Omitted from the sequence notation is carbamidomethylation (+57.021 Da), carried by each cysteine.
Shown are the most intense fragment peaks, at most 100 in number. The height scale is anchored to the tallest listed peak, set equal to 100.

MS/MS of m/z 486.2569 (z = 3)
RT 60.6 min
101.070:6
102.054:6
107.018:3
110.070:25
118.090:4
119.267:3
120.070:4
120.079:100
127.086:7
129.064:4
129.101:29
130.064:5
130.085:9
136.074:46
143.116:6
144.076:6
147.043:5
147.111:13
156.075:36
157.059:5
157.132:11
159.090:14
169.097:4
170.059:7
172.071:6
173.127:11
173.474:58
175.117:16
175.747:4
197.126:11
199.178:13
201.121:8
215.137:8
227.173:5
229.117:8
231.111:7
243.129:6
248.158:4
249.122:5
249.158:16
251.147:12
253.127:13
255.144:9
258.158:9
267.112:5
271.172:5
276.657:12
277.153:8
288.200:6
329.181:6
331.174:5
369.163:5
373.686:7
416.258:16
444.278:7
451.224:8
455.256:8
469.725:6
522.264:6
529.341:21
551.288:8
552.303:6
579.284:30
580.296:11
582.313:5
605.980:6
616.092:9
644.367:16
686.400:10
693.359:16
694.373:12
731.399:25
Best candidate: HLEAAGFSDLQLR
Assignment confidence: 0.99
PTMs: none | Molecular formula: C64H101N19O20 | Monoisotopic mass: 1455.7470 Da | Matched intensity: 35% | Cleavages seen: 10 of 12 | Protein: Methyltransferase-like protein 7A (H4Q32_012273, A0ABQ8MLJ4) | Organism: Labeo rohita
Fragment annotation: y1 175.117, y2 288.200, y3 416.258, y4 529.341, y5 644.367, y6 731.399, b2 251.147, b4 451.224, b5 522.264, b6 579.284, y2-17 271.172, a6 551.288, immonium Q 101.070, immonium E 102.054, immonium H 110.070, immonium F 120.079

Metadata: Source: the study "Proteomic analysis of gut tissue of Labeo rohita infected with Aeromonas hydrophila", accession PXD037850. The sample is from Labeo rohita. Sample conditions: material: intestine tissue; treatment: vehicle (PBS injection); time: 48 hours post infection. The protease used was trypsin. These are HCD spectra acquired on Orbitrap Fusion.